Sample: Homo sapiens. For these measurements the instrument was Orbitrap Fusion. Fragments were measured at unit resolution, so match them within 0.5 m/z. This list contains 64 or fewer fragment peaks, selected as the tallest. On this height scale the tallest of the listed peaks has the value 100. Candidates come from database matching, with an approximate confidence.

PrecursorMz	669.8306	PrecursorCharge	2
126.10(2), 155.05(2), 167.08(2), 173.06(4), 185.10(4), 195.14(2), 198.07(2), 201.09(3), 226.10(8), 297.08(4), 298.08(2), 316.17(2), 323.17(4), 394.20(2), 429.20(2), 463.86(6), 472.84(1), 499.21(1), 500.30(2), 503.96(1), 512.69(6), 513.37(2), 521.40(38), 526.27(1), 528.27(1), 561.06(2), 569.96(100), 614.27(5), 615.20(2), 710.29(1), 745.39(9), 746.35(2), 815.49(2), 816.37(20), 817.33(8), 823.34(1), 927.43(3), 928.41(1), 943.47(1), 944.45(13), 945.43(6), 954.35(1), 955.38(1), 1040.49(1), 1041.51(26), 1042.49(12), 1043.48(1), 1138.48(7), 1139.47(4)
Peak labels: a(2) at 173.06, y(1) at 185.10, b(2) at 201.09, y(2) at 316.17, y(3) at 429.20, y(4) at 500.30, y(9)++ at 521.40, y(10)++ at 569.96, y(5) at 614.27, y(5) isotope at 615.20, y(6) at 745.39, y(6) isotope at 746.35, y(7) at 816.37, y(7) isotope at 817.33, y(8)-NH3 at 927.43, y(8)-NH3 isotope at 928.41, y(8) at 944.45, y(8) isotope at 945.43, y(9) at 1041.51, y(9) isotope at 1042.49, y(10) at 1138.48, y(10) isotope at 1139.47
Peptide: AEPPQAMNALMR[+10.0083] - 99%
Modified residues: a heavy SILAC label on R12; Molecular formula: C49[13C]6H93N13[15N]4O17S2; Error: +0.5 ppm; Matched intensity: 82%; Bond coverage: 10 of 11; Protein's organism: Homo sapiens; Observed mass: 1337.647 Da; Stretches of unproven order: A1-E2